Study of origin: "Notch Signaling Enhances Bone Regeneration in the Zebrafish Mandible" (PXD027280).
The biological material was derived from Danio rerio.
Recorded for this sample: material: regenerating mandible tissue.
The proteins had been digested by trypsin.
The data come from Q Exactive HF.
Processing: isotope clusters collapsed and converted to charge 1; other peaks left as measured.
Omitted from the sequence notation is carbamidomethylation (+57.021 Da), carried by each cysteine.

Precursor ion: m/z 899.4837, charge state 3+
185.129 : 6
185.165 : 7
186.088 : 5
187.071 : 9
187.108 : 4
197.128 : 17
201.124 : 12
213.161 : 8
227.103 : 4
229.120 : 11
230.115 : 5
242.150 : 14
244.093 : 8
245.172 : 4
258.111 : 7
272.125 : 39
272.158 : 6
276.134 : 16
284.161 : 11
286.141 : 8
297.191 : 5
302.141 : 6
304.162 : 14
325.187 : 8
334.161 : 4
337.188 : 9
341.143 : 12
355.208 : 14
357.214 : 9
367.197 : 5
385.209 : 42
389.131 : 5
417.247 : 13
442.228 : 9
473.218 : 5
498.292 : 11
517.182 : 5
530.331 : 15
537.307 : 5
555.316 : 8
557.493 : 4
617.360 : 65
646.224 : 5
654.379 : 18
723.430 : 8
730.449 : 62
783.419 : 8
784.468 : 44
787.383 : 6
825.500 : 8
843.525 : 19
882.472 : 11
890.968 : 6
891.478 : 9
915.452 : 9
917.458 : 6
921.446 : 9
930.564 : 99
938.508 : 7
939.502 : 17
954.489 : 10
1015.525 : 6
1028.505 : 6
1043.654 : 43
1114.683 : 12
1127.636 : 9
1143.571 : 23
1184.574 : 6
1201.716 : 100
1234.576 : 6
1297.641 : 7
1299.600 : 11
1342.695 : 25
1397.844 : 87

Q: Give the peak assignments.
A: 304.162 y2 +ER, 417.247 y3 +L, 530.331 y4 +L, 617.360 y5 +S, 730.449 y6 +L, 843.525 y7 +I, 930.564 y8 +S, 1043.654 y9 +L, 1114.683 y10 +A, 1201.716 y11 +S, 1397.844 y13 +PV, 272.125 b3 +GDV, 385.209 b4 +I, 498.292 b5 +L, 555.316 b6 +G, 654.379 b7 +V, 783.419 b8 +E, 1299.600 b13, 357.214 y6-NH3²⁺, 891.478 y17-NH3²⁺, 367.197 b4-H2O, 537.307 b6-H2O, 185.129 AL internal, 185.165 VI-CO internal, 186.088 GQ internal, 187.108 VS internal, 197.128 PV internal, 201.124 LS internal, 213.161 VI internal, 229.120 VE internal, 272.158 SAL internal, 284.161 PVS internal, 286.141 GVE internal, 325.187 QPV internal, 389.131 DESG internal

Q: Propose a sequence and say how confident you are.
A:
1) GDVILGVEDESGQPVSALSILSLLER	99%

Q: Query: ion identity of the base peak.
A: The annotation at m/z 1201.716 is y11, which stands for the last 11 residues (SALSILSLLER), charge 1+.

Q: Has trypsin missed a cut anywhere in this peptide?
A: None were missed.

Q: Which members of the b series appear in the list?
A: b3, b4, b5, b6, b7, b8 and b13.